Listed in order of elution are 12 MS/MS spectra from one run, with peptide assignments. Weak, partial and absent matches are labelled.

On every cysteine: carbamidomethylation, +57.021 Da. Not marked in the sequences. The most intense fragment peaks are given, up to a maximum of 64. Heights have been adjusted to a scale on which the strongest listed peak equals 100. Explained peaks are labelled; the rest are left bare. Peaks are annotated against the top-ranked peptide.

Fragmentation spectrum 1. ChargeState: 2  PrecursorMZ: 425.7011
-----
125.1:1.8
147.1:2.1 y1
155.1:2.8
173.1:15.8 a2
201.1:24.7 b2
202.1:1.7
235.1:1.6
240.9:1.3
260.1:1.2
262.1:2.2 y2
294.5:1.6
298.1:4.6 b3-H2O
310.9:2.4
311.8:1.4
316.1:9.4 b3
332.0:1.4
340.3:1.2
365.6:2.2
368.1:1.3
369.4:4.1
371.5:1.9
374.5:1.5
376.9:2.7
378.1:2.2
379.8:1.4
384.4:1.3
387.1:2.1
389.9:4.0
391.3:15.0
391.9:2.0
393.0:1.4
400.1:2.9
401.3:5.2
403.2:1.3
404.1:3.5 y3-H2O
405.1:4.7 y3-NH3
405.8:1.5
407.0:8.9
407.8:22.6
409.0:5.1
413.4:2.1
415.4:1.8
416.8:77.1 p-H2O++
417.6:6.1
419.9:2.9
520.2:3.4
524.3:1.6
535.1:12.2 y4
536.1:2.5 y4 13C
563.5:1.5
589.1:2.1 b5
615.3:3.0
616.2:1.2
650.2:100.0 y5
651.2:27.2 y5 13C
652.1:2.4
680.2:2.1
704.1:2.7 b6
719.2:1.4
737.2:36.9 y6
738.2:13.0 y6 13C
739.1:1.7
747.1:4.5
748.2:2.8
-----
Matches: {"LSDICDK": "75%", "other": "25%"}

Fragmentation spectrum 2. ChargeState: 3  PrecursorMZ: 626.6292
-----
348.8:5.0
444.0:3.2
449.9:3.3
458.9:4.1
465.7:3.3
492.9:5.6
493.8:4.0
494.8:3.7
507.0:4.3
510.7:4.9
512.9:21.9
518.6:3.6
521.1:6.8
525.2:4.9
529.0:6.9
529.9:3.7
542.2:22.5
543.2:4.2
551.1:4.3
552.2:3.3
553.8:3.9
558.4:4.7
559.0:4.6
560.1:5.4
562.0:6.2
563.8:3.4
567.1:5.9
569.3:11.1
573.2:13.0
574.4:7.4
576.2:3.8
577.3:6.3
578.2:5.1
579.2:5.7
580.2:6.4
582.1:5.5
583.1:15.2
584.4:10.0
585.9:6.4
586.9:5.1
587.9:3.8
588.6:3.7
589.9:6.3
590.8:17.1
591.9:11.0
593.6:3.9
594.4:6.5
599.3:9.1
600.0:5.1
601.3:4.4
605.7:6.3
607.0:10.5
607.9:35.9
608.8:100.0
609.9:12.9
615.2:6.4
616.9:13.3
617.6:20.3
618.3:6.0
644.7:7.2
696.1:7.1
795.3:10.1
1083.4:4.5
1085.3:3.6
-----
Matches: unknown

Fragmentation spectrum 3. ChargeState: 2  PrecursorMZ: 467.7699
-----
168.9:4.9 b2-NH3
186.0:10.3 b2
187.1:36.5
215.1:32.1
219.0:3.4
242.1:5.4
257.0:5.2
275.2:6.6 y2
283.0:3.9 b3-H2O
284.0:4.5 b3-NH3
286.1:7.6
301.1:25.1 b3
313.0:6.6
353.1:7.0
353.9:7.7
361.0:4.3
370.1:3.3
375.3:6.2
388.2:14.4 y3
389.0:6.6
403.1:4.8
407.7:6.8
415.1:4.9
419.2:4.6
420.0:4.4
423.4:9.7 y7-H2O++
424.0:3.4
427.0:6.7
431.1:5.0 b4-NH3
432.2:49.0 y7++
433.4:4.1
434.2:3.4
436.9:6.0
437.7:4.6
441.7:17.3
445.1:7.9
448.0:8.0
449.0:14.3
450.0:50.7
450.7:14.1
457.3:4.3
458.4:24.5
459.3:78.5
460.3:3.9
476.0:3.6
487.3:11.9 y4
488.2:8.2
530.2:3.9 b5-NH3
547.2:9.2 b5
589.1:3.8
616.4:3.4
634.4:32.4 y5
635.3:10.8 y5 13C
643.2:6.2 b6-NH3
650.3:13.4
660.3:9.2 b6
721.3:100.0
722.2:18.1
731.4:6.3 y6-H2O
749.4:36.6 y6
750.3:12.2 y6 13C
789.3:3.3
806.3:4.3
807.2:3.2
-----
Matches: {"ANDFVLKK": "95%"}

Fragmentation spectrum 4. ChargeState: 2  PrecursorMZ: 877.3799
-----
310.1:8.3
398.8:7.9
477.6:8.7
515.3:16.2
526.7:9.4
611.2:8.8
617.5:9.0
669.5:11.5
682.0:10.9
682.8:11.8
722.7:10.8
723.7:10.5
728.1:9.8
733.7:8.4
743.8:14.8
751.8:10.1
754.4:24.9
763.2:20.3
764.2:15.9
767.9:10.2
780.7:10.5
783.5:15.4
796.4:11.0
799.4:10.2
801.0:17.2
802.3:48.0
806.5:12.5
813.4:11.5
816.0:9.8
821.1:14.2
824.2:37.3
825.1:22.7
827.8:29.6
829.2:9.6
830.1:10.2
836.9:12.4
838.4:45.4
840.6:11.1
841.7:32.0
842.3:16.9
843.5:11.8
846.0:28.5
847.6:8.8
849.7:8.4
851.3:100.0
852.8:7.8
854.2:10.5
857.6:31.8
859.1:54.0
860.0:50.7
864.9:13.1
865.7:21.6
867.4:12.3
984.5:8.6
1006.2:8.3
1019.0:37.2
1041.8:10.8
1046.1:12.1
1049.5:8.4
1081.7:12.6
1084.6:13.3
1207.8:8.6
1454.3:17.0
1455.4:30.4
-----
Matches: none found

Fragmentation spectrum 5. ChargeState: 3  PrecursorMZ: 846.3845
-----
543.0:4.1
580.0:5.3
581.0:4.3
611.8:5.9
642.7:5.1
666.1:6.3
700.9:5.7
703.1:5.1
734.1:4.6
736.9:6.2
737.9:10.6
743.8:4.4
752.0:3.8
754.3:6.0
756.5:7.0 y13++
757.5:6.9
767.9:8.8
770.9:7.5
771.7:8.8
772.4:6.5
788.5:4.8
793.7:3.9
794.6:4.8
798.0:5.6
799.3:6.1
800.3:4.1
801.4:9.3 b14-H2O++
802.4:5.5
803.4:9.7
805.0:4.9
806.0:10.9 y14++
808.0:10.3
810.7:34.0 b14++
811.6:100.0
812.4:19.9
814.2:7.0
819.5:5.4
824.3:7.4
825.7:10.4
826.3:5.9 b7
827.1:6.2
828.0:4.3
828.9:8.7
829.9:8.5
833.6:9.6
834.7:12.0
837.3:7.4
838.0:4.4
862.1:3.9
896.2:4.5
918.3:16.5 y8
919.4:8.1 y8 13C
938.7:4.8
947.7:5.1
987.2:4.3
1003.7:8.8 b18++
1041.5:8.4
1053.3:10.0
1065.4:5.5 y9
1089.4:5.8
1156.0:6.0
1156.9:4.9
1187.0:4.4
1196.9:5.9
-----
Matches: {"ITFNVNHTVDSEDFGDDVQQEK": "60%", "other": "40%"}

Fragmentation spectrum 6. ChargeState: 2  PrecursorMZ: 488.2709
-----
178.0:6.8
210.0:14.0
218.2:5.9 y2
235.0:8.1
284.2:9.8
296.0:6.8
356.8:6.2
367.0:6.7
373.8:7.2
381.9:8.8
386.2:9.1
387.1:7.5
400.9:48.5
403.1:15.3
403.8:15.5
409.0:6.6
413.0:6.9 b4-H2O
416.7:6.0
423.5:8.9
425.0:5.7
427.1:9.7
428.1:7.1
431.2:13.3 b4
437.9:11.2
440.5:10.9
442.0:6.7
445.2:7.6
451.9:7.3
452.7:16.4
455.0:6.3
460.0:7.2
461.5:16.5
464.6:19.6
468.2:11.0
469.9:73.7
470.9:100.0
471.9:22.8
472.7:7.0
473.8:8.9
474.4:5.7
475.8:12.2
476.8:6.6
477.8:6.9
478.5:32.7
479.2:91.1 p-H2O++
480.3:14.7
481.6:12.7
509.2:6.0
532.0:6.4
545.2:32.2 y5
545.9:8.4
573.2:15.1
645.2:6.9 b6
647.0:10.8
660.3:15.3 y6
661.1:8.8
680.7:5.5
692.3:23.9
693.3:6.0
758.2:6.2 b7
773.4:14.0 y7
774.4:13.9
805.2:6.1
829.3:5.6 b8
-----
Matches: {"SDLDTLLAK": "98%"}

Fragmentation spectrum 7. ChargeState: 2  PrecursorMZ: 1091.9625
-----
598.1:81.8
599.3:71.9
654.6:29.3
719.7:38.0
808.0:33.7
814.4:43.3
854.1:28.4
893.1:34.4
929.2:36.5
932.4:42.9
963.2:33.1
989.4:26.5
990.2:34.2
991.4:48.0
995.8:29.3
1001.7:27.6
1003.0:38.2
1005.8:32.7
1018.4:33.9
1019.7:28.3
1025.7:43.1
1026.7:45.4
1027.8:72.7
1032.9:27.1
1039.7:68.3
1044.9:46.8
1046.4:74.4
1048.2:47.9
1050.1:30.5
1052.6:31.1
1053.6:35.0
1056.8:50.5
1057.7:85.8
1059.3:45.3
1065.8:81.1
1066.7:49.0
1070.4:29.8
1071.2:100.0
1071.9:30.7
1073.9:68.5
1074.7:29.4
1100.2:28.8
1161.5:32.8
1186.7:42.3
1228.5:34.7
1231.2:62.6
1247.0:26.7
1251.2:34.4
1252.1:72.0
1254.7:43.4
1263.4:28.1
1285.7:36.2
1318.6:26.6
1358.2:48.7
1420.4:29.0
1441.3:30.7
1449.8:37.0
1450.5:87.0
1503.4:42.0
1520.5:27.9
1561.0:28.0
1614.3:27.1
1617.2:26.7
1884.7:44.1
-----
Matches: no confident match

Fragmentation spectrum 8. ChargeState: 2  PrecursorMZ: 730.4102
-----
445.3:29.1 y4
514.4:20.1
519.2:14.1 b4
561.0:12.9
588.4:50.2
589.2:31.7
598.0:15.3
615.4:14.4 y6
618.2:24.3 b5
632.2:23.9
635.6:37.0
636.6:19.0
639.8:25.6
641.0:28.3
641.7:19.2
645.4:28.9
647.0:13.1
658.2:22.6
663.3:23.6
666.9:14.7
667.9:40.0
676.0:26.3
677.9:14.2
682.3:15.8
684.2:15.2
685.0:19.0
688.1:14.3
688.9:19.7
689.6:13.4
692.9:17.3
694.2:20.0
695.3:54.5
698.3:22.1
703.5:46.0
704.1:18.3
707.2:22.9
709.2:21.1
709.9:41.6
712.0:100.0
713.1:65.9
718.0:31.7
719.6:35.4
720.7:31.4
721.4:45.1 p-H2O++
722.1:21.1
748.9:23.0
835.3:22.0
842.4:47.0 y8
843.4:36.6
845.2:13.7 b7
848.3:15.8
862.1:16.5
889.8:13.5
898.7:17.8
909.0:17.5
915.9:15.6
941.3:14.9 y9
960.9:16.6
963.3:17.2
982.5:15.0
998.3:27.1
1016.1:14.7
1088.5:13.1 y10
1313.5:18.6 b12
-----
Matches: {"LEEFVNLGLGLQK": "55%", "other": "45%"}

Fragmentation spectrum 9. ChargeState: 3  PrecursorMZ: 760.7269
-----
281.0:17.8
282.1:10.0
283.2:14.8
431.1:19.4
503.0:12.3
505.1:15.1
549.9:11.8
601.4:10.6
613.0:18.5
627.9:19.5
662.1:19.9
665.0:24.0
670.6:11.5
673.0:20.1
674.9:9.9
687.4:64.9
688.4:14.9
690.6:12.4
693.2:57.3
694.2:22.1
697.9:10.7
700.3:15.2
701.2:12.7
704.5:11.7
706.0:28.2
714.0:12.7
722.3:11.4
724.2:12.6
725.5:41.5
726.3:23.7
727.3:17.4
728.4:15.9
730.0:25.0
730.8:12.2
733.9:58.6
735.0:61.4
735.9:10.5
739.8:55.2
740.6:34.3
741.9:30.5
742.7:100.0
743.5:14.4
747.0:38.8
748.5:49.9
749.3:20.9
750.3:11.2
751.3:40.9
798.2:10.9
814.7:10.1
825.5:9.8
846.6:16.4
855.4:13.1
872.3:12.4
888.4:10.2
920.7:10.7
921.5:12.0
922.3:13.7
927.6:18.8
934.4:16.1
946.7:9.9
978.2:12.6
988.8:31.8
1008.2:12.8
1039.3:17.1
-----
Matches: unidentified

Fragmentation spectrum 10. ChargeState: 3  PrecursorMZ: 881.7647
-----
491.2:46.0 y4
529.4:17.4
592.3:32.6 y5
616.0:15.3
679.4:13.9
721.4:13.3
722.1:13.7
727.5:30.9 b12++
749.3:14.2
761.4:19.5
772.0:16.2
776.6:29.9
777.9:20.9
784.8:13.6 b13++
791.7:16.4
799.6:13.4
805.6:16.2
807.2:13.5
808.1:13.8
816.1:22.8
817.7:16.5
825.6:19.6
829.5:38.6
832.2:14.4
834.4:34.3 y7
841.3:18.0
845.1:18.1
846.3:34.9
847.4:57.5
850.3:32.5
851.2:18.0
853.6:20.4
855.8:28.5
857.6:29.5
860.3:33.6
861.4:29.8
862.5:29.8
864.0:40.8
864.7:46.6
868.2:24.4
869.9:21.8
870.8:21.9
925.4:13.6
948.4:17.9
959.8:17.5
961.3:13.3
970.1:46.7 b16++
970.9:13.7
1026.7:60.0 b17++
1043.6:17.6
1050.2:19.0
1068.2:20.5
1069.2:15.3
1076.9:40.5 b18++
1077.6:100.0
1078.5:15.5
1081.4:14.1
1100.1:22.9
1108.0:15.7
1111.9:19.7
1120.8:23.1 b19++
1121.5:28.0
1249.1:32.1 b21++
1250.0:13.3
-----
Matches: {"KIEEFEQMLAAYDQLELTSEQK": "85%", "other": "15%"}

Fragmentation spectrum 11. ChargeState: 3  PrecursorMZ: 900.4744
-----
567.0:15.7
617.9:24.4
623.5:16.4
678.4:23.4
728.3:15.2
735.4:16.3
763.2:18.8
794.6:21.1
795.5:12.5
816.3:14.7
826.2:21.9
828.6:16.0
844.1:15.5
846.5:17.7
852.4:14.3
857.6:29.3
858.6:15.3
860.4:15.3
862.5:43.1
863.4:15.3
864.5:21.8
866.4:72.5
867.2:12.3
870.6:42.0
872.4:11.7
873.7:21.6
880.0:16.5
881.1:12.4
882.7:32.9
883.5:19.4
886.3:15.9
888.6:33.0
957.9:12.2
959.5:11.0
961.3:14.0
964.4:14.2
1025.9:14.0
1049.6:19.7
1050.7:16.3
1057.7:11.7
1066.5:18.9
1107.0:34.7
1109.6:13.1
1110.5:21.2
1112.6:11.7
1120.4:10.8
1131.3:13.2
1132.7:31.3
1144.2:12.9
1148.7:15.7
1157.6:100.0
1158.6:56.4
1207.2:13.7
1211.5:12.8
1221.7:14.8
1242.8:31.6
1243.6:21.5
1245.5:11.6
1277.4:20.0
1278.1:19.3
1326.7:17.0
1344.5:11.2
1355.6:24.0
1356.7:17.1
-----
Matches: unknown

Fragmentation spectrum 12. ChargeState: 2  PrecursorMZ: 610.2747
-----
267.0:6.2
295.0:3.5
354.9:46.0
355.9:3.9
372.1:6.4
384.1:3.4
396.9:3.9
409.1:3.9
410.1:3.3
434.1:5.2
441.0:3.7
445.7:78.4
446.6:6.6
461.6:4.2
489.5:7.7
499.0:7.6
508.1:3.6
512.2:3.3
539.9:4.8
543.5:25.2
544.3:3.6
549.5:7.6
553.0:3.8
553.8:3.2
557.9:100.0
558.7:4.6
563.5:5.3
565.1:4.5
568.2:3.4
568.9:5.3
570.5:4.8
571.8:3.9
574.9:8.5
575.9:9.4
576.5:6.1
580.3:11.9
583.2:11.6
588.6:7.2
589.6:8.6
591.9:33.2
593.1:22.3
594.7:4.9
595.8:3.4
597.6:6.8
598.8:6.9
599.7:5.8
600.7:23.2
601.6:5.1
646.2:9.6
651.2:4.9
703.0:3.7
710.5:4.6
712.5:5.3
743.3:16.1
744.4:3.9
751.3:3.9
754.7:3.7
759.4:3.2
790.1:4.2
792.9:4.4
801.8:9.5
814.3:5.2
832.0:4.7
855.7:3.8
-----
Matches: no confident match

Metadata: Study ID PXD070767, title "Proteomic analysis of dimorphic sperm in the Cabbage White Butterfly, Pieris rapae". The sample was sourced from Pieris rapae rapae. Sample details: health: wild-caught adult male. Cleaved with trypsin. Fragmentation was carried out by CID, with Orbitrap Fusion Lumos as the instrument. The fragment scans are low resolution (about ±0.5 m/z).